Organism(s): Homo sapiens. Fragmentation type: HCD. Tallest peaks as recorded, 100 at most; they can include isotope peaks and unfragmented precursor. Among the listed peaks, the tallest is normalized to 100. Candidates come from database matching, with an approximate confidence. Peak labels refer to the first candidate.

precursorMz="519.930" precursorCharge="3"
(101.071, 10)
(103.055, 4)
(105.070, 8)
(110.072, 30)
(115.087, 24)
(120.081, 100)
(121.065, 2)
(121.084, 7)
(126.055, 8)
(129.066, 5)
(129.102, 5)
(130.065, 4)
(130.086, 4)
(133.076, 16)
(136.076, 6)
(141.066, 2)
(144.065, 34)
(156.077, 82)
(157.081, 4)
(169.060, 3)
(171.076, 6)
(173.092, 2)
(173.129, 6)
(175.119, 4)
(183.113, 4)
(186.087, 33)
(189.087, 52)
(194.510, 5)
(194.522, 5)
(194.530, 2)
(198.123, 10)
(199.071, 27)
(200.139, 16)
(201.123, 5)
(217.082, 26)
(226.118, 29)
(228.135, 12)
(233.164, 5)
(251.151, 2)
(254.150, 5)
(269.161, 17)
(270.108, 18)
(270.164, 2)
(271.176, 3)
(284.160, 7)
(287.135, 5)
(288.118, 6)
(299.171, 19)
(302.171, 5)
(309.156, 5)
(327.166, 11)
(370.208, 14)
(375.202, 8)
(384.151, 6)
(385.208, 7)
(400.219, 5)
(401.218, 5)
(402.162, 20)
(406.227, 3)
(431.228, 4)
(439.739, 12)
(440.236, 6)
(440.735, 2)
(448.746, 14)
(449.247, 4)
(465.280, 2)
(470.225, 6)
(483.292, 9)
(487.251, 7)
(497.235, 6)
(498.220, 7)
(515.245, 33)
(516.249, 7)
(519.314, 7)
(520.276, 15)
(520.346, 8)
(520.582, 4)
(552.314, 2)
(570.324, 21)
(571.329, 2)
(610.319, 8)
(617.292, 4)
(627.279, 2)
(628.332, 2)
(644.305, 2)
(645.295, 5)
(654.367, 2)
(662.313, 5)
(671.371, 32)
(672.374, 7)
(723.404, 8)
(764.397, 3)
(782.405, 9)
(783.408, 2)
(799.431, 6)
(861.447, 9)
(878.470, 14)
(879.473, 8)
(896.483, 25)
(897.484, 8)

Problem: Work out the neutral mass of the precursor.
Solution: In daltons, 1556.768, from (m/z − 1.00728) × 3.

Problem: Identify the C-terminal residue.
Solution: That is histidine (H).

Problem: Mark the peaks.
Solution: y1 at 156.08, y2 at 269.16, y3 at 370.21, y4 at 483.29, y5 at 570.32, y6 at 671.37, y7 at 799.43, y7^2+ at 400.22, y8 at 896.48, y8^2+ at 448.75, b2 at 217.08, b3 at 288.12, b4 at 402.16, b5 at 515.25, b6 at 662.31, y2-18 at 251.15, y4-18 at 465.28, y5-18 at 552.31, y7-17 at 782.41, y8-18 at 878.47, y8-18^2+ at 439.74, b2-18 at 199.07, b3-18 at 270.11, b4-18 at 384.15, b5-18 at 497.24, b5-17 at 498.22, b6-18 at 644.31, a2 at 189.09, a5 at 487.25, internal TA at 173.09, internal SL-28 at 173.13, internal SL-18 at 183.11, internal AN at 186.09, internal PQ-28 at 198.12, internal NL-28 at 200.14, internal SL at 201.12, internal PQ at 226.12, internal NL at 228.14, internal TSL-18 at 284.16, internal TAN at 287.14, internal ANL at 299.17, internal TSL at 302.17, internal PQT-18 at 309.16, internal PQT at 327.17, internal NLF at 375.20, internal PQTSLT at 628.33, imm Q at 101.07, imm H at 110.07, imm F at 120.08, imm F M+1 at 121.08, y1 M+1 at 157.08, y2 M+1 at 270.16, y8^2+ M+1 at 449.25, b5 M+1 at 516.25, y5 M+1 at 571.33, y6 M+1 at 672.37, y7-17 M+1 at 783.41, y8-18 M+1 at 879.47, y8 M+1 at 897.48

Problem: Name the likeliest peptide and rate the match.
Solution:
* DTANLFPQTSLTLH (probable)